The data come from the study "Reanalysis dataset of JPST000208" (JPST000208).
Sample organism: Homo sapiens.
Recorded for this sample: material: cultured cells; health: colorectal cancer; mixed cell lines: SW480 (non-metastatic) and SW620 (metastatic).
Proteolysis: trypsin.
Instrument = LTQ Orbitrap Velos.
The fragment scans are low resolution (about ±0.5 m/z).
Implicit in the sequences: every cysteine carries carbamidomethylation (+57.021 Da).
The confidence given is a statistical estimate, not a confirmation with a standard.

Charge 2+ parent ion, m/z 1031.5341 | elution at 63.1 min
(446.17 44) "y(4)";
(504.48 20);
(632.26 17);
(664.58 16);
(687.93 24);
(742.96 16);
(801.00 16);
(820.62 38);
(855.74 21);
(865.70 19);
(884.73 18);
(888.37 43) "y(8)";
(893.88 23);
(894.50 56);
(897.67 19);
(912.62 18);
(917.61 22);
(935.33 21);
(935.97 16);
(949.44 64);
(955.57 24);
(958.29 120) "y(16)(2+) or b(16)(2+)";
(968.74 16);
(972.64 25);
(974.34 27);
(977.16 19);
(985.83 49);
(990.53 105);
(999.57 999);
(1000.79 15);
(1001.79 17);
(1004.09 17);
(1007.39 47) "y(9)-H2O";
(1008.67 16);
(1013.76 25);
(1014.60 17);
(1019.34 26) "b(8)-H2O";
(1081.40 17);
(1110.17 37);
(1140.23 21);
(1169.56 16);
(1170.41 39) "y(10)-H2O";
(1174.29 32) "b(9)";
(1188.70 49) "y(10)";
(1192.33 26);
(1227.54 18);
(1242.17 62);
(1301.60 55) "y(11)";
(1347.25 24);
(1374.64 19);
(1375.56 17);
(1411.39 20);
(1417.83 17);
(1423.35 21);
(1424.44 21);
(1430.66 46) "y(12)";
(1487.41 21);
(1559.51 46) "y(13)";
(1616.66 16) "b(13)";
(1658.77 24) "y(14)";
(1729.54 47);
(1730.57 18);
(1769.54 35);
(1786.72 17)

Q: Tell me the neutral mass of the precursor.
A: Using (m/z − 1.00728) × 2, the mass is 2061.054 Da.

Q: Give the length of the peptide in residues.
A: A total of 17 residues.

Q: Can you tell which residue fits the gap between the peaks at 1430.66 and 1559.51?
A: With a residue mass of 129.04, glutamate (E) matches the gap of 128.85.

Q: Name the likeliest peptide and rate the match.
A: M(+15.99)KQVEELYHSLLELGEK
Posterior probability: 99%

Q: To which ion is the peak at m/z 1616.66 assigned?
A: The ion observed at m/z 1616.66 is b(13). It represents the first 13 residues (MKQVEELYHSLLE), charge 1+.

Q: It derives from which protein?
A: Spectrin alpha chain, non-erythrocytic 1 (SPTAN1, Q13813), residues 1066 to 1082.

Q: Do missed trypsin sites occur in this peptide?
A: 1 missed, following K2.